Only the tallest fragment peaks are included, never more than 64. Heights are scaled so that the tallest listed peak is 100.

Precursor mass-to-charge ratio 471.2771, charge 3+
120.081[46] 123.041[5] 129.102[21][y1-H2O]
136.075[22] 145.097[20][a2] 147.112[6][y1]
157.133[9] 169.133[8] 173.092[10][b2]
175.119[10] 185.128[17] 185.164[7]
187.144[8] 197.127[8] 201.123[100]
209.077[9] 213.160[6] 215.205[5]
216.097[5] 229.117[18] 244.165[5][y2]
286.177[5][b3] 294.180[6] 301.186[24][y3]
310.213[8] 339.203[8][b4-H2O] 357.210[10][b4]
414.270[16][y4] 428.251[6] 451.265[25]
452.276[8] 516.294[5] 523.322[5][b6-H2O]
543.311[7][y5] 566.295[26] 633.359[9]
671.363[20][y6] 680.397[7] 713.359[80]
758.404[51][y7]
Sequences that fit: {"TALALAISQELGPK": "99%"}
Molecular formula: C63H110N16O20
Theoretical neutral mass: 1410.8082 Da
Mass error: +0.9 ppm
Explained intensity: 31%
Cleavages seen: 10 of 13

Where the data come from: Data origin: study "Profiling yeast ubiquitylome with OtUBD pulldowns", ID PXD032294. Material from Saccharomyces cerevisiae was analysed. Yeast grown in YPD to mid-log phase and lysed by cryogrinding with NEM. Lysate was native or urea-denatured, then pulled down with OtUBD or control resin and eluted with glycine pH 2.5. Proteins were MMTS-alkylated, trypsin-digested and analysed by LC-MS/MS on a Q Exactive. Experimental condition: material: whole cell lysate, affinity pulldown eluate; medium: YPD; time: mid-exponential phase. Protein cleavage by trypsin. Tandem mass spectra were obtained on Q Exactive.